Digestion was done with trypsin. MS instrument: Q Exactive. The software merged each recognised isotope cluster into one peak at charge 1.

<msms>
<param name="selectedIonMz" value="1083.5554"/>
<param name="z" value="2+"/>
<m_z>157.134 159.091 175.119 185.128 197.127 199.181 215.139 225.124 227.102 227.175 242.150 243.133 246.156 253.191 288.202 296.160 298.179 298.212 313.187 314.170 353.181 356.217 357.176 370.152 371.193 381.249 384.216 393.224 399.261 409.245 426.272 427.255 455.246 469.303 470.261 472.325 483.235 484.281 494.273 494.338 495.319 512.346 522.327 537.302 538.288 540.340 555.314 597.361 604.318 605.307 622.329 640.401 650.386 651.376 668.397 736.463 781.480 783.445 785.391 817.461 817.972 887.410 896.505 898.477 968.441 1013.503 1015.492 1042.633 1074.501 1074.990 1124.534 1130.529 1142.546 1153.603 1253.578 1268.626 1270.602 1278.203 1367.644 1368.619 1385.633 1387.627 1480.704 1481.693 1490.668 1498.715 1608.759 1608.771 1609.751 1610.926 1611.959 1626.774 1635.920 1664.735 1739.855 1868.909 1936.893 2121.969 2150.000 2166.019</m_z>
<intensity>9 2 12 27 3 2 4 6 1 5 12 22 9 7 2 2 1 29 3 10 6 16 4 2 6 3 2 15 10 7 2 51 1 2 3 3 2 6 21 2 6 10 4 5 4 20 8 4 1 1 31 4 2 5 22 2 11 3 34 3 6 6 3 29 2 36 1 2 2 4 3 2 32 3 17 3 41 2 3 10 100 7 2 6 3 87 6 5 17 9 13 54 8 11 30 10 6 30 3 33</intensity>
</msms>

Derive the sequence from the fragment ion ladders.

The neutral mass is 2165.096 Da for the 2+ precursor at m/z 1083.5554.

y series, read from the C-terminus, beginning at water plus a proton (19.018):
y1 175.119: +156.101 = R
y2 246.156: +71.037 = A
y3 393.224: +147.068 = F
y4 494.273: +101.049 = T
y5 622.329: +128.056 = Q
y6 785.391: +163.062 = Y
y7 898.477: +113.086 = L/I
y8 1013.503: +115.026 = D
y9 1142.546: +129.043 = E
y10 1270.602: +128.056 = Q
y11 1385.633: +115.031 = D
y12 1498.715: +113.082 = L/I
y13 1626.774: +128.059 = Q
y14 1739.855: +113.081 = L/I
y15 1868.909: +129.054 = E
Remaining mass between the last y ion and MH+: 297.19 = a stretch of undetermined residues

Reading the b ions from the N-terminus, with a proton (1.007) as the start:
b2 185.128: +184.121 = a gap, perhaps A + L/I
b3 298.212: +113.084 = L/I
b4 427.255: +129.043 = E
b5 540.340: +113.085 = L/I
b6 668.397: +128.057 = Q
b7 781.480: +113.083 = L/I
b8 896.505: +115.025 = D
b10 1153.603: +257.098 = a gap, perhaps A + W, or C(+57.02) + P, or E + Q
b11 1268.626: +115.023 = D

Putting the steps together: [184.121 Da]LELQLDQEDLYQTFAR. This is not a full sequence. L is written for L/I.

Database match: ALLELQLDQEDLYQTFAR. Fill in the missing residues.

The gap of 184.121 is AL, calculated 184.121.
Calculated mass 2165.100 Da; observed 2165.096 Da.

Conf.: 99%
Fragment matches: {"a2": 157.134, "y1": 175.119, "b2": 185.128, "int(LL-CO)": 199.181, "int(LE-CO)": 215.139, "int(LE-H2O)": 225.124, "int(LL)": 227.175, "int(LQ)": 242.150, "int(LE)": 243.133, "y2": 246.156, "b3": 298.212, "int(ELQ-H2O)": 353.181, "int(LLE)": 356.217, "int(QLD)": 357.176, "int(ELQ)": 371.193, "y3": 393.224, "a4": 399.261, "b4-H2O": 409.245, "b4": 427.255, "int(LLEL)": 469.303, "int(LQLD)": 470.261, "y4": 494.273, "a5": 512.346, "b5-H2O": 522.327, "b5": 540.340, "y5-H2O": 604.318, "y5-NH3": 605.307, "y5": 622.329, "a6": 640.401, "b6-H2O": 650.386, "b6-NH3": 651.376, "b6": 668.397, "b7": 781.480, "y6": 785.391, "b8": 896.505, "y7": 898.477, "y8": 1013.503, "y9-H2O": 1124.534, "y9": 1142.546, "b10": 1153.603, "y10-NH3": 1253.578, "b11": 1268.626, "y10": 1270.602, "y11": 1385.633, "y12-H2O": 1480.704, "y12-NH3": 1481.693, "y12": 1498.715, "y13-H2O": 1608.771, "y13-NH3": 1609.751, "y13": 1626.774, "y14": 1739.855, "y15": 1868.909}